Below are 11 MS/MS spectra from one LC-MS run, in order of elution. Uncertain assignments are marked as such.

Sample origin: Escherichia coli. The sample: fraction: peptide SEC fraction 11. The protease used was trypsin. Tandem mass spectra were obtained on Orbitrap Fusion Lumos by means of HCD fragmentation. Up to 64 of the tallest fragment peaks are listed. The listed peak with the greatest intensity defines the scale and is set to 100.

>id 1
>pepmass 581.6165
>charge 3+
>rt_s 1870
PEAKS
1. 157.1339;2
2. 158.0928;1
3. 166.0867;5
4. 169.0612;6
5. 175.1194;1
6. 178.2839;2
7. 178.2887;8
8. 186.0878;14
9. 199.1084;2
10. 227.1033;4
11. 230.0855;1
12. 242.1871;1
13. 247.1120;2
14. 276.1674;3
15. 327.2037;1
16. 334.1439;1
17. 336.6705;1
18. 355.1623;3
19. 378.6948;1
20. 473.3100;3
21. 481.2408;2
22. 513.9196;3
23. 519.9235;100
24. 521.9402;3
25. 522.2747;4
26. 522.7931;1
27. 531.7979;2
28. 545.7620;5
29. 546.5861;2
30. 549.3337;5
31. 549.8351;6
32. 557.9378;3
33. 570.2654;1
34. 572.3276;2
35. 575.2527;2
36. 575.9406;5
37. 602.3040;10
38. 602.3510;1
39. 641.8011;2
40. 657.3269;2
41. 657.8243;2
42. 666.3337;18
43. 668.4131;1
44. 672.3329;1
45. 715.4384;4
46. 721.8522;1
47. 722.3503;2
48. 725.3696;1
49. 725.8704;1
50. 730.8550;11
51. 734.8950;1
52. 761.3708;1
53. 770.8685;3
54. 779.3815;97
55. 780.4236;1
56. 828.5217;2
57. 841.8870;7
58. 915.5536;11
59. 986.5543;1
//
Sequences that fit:
* ANPEQLEE(+14.02)QREETR (0.25)
* ANPEQLEEQRE(+14.02)ETR (0.25)
* ANPEQLEEQREE(+14.02)TR (0.25)
* ANPEQLEEQR(+14.02)EETR (0.10)
Localization is not certain.
Species: Escherichia coli; Precursor neutral mass: 1741.828 Da
Fragment assignments (top candidate):
175.1194  y1
276.1674  y2
481.2408  y7(2+)
545.7620  y8(2+)
602.3040  y9(2+)
666.3337  y10(2+)
730.8550  y11(2+)
779.3815  y12(2+)
519.9235  y12(3+)
557.9378  y13(3+)
186.0878  b2
657.3269  y10-H2O(2+)
657.8243  y10-NH3(2+)
721.8522  y11-H2O(2+)
770.8685  y12-NH3(2+)
169.0612  b2-NH3
158.0928  a2
575.9406  precursor-NH3(3+)
199.1084  int PE-CO
227.1033  int PE
355.1623  int PEQ
722.3503  y11-H2O(2+) 13C

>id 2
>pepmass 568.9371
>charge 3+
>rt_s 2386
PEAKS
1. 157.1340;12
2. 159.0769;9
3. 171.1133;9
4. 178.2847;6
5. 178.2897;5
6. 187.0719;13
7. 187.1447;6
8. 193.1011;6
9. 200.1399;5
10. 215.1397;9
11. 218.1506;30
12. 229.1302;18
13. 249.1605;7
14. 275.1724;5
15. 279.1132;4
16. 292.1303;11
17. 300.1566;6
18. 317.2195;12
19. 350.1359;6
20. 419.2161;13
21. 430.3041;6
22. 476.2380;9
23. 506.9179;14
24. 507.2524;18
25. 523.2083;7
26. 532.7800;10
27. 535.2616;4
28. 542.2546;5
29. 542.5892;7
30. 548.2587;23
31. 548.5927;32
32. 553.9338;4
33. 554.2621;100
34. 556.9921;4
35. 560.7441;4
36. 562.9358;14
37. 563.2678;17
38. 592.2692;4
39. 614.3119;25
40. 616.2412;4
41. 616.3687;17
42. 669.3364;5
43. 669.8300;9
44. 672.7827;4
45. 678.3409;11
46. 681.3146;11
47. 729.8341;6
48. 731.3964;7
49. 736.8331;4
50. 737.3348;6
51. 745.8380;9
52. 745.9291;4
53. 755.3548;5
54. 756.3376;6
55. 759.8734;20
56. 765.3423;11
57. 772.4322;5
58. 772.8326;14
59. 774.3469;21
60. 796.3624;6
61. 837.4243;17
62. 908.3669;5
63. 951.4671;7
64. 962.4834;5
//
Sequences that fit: no peptide assigned
Precursor neutral mass: 1703.789 Da

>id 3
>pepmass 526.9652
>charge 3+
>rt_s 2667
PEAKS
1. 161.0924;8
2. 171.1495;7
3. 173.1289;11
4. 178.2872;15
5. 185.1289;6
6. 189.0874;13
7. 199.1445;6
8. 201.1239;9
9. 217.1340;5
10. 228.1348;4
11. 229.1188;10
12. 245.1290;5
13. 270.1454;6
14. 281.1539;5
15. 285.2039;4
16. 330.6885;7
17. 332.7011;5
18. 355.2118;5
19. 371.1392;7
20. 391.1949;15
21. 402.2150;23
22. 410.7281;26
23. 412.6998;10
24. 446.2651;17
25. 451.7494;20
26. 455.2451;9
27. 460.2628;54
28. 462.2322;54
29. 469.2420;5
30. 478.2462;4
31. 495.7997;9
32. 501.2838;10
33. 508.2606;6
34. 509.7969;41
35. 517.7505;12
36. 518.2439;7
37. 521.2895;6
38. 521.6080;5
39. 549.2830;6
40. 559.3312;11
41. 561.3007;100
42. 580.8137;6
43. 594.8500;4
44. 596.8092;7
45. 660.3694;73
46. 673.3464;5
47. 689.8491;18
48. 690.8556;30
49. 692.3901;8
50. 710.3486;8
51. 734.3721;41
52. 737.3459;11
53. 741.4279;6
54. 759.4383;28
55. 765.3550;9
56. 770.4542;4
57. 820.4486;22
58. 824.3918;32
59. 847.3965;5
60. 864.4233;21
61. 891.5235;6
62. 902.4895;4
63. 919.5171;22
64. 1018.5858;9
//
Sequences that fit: no confident match
Precursor neutral mass: 1577.874 Da

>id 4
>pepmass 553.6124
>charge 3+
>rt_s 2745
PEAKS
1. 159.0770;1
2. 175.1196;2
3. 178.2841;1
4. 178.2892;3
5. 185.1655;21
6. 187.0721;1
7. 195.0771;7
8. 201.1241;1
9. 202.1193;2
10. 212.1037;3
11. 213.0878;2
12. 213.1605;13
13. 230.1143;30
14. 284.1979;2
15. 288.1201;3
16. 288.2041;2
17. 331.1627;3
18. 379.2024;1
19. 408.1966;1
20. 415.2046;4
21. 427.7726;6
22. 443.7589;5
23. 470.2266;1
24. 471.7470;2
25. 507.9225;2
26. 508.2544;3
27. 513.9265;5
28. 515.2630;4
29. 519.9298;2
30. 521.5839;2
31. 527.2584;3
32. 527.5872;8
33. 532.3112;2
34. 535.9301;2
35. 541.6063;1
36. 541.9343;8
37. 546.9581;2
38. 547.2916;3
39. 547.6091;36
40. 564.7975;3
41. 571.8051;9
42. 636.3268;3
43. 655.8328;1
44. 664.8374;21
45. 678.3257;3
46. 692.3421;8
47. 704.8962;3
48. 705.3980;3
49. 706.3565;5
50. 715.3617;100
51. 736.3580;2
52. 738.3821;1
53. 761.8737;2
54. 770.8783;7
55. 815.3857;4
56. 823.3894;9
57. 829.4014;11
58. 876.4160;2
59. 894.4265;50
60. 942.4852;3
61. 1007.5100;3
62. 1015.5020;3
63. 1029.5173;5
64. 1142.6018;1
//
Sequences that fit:
* TQTGELSIHC(+57.02)TE(+14.02)LR (0.85)
Elemental formula: C68H115N21O25S; Matched intensity: 59%; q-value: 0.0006; Species: Escherichia coli; Precursor neutral mass: 1657.815 Da
Fragment assignments:
175.1196  y1
288.2041  y2
532.3112  y4
692.3421  y5
829.4014  y6
415.2046  y6(2+)
942.4852  y7
471.7470  y7(2+)
1029.5173  y8
515.2630  y8(2+)
1142.6018  y9
571.8051  y9(2+)
636.3268  y10(2+)
664.8374  y11(2+)
715.3617  y12(2+)
519.9298  y13(3+)
230.1143  b2
331.1627  b3
655.8328  y11-H2O(2+)
706.3565  y12-H2O(2+)
770.8783  y13-NH3(2+)
212.1037  b2-H2O
213.0878  b2-NH3
202.1193  a2
547.6091  precursor-H2O(3+)
159.0770  int TG
187.0721  int GE
201.1241  int LS
288.1201  int TGE

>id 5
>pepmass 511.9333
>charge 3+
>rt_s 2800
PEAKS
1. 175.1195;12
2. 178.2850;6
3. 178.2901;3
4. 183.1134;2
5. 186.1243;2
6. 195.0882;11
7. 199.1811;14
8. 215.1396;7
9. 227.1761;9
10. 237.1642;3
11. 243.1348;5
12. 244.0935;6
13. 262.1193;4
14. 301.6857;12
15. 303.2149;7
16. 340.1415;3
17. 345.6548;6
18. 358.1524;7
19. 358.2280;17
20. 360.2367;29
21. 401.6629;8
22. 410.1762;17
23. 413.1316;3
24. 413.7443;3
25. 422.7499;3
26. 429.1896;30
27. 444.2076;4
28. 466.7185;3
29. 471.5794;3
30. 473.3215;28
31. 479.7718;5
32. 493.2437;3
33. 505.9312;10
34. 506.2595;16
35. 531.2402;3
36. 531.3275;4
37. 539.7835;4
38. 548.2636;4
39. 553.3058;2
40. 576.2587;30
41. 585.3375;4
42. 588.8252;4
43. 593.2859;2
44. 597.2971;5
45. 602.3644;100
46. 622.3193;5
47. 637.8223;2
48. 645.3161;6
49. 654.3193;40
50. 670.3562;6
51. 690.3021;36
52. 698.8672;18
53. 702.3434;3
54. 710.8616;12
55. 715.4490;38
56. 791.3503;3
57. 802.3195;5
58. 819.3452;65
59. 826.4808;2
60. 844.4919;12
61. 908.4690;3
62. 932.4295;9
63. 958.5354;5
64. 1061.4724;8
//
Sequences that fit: no confident match
Precursor neutral mass: 1532.778 Da

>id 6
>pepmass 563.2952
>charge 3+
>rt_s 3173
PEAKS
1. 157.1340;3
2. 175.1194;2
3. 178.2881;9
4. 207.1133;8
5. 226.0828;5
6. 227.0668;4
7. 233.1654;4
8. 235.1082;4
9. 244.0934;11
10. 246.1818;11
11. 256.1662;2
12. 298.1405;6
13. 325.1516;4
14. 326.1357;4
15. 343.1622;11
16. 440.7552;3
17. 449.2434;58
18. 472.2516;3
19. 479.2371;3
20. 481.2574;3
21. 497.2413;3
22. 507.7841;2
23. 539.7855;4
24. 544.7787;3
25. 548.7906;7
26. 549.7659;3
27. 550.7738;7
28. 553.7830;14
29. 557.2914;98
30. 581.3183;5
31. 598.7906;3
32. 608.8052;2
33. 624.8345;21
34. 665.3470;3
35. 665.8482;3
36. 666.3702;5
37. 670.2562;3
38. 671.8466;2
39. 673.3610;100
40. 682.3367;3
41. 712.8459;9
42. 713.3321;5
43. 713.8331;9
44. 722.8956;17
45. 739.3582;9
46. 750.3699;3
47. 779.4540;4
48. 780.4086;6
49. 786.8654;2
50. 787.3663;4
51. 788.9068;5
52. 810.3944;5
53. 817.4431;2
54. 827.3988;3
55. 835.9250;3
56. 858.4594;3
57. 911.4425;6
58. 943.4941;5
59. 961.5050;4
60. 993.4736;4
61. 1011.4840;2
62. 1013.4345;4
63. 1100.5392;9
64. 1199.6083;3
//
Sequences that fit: no peptide assigned
Precursor neutral mass: 1686.864 Da

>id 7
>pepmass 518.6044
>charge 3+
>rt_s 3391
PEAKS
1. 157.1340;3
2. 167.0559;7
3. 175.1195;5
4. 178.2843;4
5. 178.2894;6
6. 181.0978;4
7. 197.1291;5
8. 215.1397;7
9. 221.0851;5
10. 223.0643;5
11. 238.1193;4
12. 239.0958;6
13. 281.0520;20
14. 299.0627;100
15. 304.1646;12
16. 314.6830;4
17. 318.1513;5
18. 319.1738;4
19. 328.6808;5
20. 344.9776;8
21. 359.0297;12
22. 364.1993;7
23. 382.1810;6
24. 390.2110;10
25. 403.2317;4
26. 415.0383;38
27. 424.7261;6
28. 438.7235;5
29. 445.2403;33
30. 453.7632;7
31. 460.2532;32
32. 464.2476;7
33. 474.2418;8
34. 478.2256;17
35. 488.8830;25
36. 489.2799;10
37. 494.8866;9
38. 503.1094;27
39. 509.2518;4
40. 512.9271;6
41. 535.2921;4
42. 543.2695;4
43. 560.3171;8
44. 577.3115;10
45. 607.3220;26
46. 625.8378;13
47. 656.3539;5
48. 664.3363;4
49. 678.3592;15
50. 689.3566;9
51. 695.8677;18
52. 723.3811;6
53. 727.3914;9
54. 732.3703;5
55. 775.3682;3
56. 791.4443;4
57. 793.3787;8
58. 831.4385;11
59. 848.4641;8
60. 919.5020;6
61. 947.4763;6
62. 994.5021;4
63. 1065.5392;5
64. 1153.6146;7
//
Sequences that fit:
* YGT(-18.01)PPHAGLAFGLDR (0.90)
Elemental formula: C72H104N20O19; Matched intensity: 36%; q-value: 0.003; Species: Escherichia coli; Precursor neutral mass: 1552.791 Da
Fragment assignments:
175.1195  y1
403.2317  y3
460.2532  y4
607.3220  y5
304.1646  y5(2+)
678.3592  y6
791.4443  y7
848.4641  y8
919.5020  y9
1153.6146  y11
577.3115  y11(2+)
625.8378  y12(2+)
445.2403  y13(3+)
695.8677  y14(2+)
464.2476  y14(3+)
318.1513  b6(2+)
382.1810  b8(2+)
438.7235  b9(2+)
947.4763  b10
474.2418  b10(2+)
831.4385  y8-NH3
512.9271  precursor-NH3(3+)
238.1193  int GT(-18.01)P

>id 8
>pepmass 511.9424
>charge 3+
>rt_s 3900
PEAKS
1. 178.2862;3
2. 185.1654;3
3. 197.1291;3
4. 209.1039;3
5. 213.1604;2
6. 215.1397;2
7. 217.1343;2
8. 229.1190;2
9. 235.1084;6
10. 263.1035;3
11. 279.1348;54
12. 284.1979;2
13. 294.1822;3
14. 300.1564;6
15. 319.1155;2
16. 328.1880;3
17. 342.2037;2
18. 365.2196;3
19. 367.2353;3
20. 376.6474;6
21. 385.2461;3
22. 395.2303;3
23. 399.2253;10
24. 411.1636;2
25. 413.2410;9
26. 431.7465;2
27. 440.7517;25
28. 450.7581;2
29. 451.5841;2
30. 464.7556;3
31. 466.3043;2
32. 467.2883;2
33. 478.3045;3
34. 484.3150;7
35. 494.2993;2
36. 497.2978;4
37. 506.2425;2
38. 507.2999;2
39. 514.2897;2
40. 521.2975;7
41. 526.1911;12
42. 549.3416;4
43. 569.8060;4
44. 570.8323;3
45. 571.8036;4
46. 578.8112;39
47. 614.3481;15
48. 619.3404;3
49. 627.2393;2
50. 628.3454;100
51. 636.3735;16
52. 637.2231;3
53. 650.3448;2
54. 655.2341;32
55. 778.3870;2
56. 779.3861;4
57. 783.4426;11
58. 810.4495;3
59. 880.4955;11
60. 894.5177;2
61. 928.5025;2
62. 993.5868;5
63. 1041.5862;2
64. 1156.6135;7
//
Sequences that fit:
* DFGKRPQVLDVPY (0.75)
Precursor neutral mass: 1532.805 Da
Fragment assignments:
279.1348  y2
263.1035  b2
928.5025  b8
464.7556  b8(2+)
1041.5862  b9
521.2975  b9(2+)
1156.6135  b10
578.8112  b10(2+)
628.3454  b11(2+)
569.8060  b10-H2O(2+)
619.3404  b11-H2O(2+)
235.1084  a2
185.1654  int VL-CO
197.1291  int VP
213.1604  int VL
229.1190  int LD
328.1880  int VLD

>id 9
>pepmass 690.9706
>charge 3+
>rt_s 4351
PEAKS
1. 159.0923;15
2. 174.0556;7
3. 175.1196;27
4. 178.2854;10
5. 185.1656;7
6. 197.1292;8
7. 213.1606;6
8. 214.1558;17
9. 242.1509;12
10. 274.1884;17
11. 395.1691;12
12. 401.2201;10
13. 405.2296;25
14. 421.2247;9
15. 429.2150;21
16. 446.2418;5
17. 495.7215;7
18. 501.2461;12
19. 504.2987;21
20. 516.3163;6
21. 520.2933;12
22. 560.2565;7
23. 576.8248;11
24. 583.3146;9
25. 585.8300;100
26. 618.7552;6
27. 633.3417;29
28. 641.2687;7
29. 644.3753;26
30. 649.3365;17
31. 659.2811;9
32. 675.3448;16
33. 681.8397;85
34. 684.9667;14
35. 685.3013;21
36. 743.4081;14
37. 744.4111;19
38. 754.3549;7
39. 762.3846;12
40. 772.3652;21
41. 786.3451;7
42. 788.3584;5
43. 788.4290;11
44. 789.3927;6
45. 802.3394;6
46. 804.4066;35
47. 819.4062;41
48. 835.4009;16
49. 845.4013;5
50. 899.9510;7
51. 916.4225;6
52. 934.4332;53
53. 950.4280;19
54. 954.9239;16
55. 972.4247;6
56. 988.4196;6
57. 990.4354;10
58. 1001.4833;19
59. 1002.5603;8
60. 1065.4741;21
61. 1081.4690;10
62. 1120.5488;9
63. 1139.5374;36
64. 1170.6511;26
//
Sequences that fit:
* AGHEYTLW(+31.99)M(+15.99)DGEEVMVR (0.90)
Elemental formula: C88H131N23O31S2; Matched intensity: 34%; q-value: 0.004; Species: Escherichia coli; Precursor neutral mass: 2069.890 Da
Fragment assignments:
175.1196  y1
274.1884  y2
405.2296  y3
504.2987  y4
633.3417  y5
762.3846  y6
819.4062  y7
934.4332  y8
1081.4690  y9
395.1691  b4
659.2811  b6
772.3652  b7
990.4354  b8
495.7215  b8(2+)
916.4225  y8-H2O
641.2687  b6-H2O
754.3549  b7-H2O
972.4247  b8-H2O
684.9667  precursor-H2O(3+)
685.3013  precursor-NH3(3+)
159.0923  Imm-W

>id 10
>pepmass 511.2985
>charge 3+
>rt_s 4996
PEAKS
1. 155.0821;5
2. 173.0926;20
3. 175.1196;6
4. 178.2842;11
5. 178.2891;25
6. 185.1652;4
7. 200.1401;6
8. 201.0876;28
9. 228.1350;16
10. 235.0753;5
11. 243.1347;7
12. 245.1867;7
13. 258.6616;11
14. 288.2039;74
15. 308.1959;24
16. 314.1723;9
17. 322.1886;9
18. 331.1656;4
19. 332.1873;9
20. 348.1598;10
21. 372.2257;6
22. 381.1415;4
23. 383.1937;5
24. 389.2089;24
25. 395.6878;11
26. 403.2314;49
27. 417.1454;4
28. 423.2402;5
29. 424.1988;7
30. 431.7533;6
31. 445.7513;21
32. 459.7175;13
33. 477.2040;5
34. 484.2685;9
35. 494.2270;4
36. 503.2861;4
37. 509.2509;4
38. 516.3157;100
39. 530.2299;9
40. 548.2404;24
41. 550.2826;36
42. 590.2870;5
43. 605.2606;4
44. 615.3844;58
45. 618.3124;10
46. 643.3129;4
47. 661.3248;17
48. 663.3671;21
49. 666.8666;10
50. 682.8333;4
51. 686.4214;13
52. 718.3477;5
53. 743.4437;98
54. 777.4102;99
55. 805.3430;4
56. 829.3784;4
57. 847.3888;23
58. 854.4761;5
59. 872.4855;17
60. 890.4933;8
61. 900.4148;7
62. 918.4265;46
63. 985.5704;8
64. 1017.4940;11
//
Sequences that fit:
* RALDNFKAVLDLR at M+1 (0.98)
Elemental formula: C68H115N21O19; Matched intensity: 30%; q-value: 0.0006; Species: Escherichia coli; Precursor neutral mass: 1530.874 Da (M+1 peak)
Fragment assignments:
175.1196  y1
288.2039  y2
403.2314  y3
516.3157  y4
258.6616  y4(2+)
615.3844  y5
308.1959  y5(2+)
686.4214  y6
423.2402  b7(2+)

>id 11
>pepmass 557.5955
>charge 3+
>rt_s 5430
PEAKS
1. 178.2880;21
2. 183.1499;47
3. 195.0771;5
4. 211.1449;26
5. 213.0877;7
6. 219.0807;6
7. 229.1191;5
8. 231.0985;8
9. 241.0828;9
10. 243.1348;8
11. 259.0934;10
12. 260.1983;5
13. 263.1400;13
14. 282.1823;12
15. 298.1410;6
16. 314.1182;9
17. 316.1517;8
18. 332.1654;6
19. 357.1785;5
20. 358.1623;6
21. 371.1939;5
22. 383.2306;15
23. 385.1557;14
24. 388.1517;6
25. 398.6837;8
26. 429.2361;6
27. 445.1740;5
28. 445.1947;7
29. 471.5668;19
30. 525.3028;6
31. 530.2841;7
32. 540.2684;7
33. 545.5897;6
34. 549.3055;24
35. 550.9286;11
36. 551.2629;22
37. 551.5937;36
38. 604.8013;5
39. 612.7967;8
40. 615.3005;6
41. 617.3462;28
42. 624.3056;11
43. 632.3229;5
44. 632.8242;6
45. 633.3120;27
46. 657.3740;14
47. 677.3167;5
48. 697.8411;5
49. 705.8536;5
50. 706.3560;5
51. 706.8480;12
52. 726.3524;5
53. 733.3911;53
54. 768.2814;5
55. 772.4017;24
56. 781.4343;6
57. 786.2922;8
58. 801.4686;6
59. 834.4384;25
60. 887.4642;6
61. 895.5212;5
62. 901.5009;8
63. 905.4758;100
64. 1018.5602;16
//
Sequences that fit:
* EEFGGELIDGGPWLK with an aluminium ion in place of three protons (+23.958 Da); the site is not settled (0.90)
Species: Escherichia coli; Precursor neutral mass: 1669.765 Da
Fragment assignments:
260.1983  y2
657.3740  y6
772.4017  y7
604.8013  y11(2+)
633.3120  y12(2+)
706.8480  y13(2+)
471.5668  y13(3+)
259.0934  b2
786.2922  b7
624.3056  y12-H2O(2+)
697.8411  y13-H2O(2+)
241.0828  b2-H2O
388.1517  b3-H2O
445.1740  b4-H2O
768.2814  b7-H2O
231.0985  a2
551.5937  precursor-H2O(3+)